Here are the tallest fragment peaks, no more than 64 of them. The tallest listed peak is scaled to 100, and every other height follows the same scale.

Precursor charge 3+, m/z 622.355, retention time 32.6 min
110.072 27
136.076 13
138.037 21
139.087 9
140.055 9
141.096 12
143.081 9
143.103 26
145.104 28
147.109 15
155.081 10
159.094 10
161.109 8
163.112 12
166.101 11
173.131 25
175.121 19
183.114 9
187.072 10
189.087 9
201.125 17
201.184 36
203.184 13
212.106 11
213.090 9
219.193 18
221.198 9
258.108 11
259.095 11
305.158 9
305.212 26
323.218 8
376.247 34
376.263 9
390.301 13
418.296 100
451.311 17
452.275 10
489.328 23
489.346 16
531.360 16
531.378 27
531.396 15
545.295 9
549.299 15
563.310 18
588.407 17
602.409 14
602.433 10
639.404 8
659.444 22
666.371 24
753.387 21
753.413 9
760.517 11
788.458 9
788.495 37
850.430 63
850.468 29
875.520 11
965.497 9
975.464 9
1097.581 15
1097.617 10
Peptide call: [iTRAQ8plex]-LIAGELNPSSGTVFR
Certainty: secure
Modified residues: an iTRAQ 8-plex tag on the N-terminus; Monoisotopic mass: 1864.0361 Da; Cleavages seen: 8 of 14; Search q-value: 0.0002
Ions assigned: 175.121 = y1, 258.108 = internal AGE, 305.158 = y2-17, 305.212 = tag ion, 390.301 = a1, 418.296 = b1, 531.378 = b2, 602.409 = b3, 659.444 = b4, 753.387 = y7, 788.495 = b5, 850.430 = y8

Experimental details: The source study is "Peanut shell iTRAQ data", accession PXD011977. Species: Arachis hypogaea. Enzyme used for proteolysis: trypsin. The instrument in this experiment was TripleTOF 5600.